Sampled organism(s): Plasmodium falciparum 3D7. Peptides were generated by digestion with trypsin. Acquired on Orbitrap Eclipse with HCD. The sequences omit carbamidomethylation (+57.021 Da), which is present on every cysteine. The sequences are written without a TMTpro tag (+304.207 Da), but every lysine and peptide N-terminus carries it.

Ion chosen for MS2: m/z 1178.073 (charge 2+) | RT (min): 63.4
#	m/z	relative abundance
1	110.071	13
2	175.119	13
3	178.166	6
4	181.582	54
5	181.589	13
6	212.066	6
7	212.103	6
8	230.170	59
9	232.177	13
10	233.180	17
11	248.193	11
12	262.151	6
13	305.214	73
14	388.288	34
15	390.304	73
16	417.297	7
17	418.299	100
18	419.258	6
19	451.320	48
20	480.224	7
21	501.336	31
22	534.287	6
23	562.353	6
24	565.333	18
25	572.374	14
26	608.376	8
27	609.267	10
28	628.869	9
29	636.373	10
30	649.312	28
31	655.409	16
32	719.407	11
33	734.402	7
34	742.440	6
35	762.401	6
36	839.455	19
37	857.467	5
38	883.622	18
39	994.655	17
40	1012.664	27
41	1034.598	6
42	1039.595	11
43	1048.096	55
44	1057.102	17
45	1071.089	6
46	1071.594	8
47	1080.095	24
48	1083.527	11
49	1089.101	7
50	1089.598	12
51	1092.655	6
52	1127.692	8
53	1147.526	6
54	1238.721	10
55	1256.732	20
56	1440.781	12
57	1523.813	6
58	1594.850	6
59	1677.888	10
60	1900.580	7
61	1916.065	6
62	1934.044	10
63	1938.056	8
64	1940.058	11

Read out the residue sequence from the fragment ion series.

Precursor m/z 1178.073 at 2+ works out to 2354.131 Da neutral mass.

y series, C-terminal end first, starting from the mass of water plus a proton (19.018):
y1 451.320: +432.302 = K(+304.21)
y2 883.622: +432.302 = K(+304.21)
y3 1012.664: +129.042 = E
y4 1127.692: +115.028 = D
y5 1256.732: +129.040 = E
From the end of the y ladder to the whole peptide (MH+): 1098.41 = a gap (residues unknown)

Beginning at a proton (1.007), read the b ions from the N-terminus:
b1 418.299: +417.292 = L/I with the terminal +304.21
b2 565.333: +147.034 = M(+15.99)
b3 636.373: +71.040 = A

Given the precursor mass, the b ion at 636.373 and the y ion at 1256.732 break bonds that are 463.04 apart: a gap (residues unknown)

These singly charged ions give only part of the sequence: LM[Oxidation]A{463.04}EDEKK. Leu and Ile weigh the same, so both are written L.

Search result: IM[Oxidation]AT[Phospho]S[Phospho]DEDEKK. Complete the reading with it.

463.04 Da is T[Phospho]S[Phospho]D, whose residues add up to 463.039.
Calculated mass 2354.130 Da; observed 2354.131 Da.

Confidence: 99%
Peak assignments: y(1) 451.32, y(2) 883.62, y(3) 1012.66, y(4) 1127.69, y(5) 1256.73, y(5)^2 628.87, b(1) 418.30, b(2) 565.33, b(3) 636.37, y(3)-H2O 994.66, y(5)-H2O 1238.72, y(7)-H3PO4 1440.78, b(2)-CH4SO 501.34, b(3)-CH4SO 572.37, b(4)-H3PO4 719.41, a(1) 390.30, a(3) 608.38, tag ion 305.21